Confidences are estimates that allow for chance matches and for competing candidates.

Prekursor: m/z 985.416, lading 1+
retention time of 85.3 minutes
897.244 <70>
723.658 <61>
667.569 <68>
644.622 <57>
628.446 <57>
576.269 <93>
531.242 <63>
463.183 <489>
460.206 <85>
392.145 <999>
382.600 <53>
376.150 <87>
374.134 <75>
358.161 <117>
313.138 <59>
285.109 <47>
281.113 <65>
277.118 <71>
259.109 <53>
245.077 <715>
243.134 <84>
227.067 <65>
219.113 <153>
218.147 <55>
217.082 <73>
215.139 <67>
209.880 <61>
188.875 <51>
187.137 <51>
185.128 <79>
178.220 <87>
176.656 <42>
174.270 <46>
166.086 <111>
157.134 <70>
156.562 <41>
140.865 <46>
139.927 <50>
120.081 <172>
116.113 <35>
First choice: DEFALEDF
Confidence: 98%
Chemical formula: C45H60N8O17
Matched intensity: 71%
Bond coverage: 6 of 7
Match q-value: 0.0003
Protein: Negative elongation factor B (NELFB, Q8WX92)
Taxon: Homo sapiens
Assigned peaks: 120.081 F immonium | 157.134 internal AL-CO | 166.086 y1 | 185.128 internal AL | 215.139 internal LE-CO | 217.082 a2 | 219.113 internal FA | 243.134 internal LE | 245.077 b2 | 259.109 internal EF-H2O | 277.118 internal EF | 281.113 y2 | 358.161 internal LED | 392.145 b3 | 463.183 b4 | 576.269 b5

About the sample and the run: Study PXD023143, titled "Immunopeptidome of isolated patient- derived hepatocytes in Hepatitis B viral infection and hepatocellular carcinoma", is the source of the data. The origin of the sample is Homo sapiens. The sample: extract: HLA-I bound peptides (immunoprecipitation). Digestion protocol: none (no protease). These are HCD spectra acquired on Orbitrap Fusion Lumos.